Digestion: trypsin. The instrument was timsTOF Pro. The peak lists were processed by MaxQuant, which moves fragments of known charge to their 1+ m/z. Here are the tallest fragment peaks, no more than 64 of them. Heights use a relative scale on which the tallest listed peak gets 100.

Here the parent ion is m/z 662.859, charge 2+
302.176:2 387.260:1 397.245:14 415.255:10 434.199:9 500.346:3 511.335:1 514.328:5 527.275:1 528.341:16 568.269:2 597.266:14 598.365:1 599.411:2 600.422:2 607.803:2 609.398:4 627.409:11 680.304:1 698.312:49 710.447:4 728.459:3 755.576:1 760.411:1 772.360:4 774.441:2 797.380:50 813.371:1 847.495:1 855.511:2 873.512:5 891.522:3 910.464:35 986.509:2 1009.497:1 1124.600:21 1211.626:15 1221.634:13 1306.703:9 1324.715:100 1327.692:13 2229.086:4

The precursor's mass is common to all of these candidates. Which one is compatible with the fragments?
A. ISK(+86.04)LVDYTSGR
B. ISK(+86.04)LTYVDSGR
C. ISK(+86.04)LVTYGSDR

Result: C, ISK(+86.04)LVTYGSDR.

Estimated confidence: 0.90
Fragment annotation: y4 = 434.20; y5 = 597.27; y6 = 698.31; y7 = 797.38; y8 = 910.46; y9 = 1124.60; y10 = 1211.63; b3 = 415.26; b4 = 528.34; b5 = 627.41; b6 = 728.46; b7 = 891.52; y6-H2O = 680.30; b3-H2O = 397.25; b5-H2O = 609.40; b6-H2O = 710.45; b7-H2O = 873.51; a3 = 387.26; a4 = 500.35; a5 = 599.41; parent = 1324.72; internal-SK(+86.04)LV = 514.33